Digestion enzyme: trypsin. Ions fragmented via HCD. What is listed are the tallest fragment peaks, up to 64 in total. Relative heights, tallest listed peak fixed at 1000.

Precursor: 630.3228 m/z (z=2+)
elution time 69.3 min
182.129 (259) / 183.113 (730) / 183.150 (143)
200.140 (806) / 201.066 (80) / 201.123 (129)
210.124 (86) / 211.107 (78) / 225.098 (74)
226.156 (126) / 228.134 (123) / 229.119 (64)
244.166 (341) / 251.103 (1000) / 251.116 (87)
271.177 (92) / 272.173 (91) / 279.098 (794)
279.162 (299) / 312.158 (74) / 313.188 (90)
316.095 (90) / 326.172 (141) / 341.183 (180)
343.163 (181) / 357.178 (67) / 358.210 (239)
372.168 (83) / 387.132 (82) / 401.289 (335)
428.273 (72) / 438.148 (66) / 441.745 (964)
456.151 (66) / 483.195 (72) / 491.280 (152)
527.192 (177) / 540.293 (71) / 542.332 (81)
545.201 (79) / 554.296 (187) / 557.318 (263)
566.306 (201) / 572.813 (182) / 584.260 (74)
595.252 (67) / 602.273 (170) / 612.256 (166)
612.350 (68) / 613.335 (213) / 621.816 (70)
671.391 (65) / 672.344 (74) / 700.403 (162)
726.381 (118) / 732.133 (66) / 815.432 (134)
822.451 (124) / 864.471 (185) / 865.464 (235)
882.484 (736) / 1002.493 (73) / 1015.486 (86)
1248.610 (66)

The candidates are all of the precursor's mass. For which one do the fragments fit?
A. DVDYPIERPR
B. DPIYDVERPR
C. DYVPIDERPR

C, DYVPIDERPR. Ion matches (b and y): 4 for A, 5 for B and 9 for C.

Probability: 0.99
Labelled peaks:
- y2, 272.173
- y3, 428.273
- y4, 557.318
- y5, 672.344
- y7, 882.484
- y7^2, 441.745
- y8^2, 491.280
- y9^2, 572.813
- b2, 279.098
- y4-NH3, 540.293
- y7-H2O, 864.471
- y7-NH3, 865.464
- a2, 251.103
- parent-NH3^2, 621.816
- internal PID, 326.172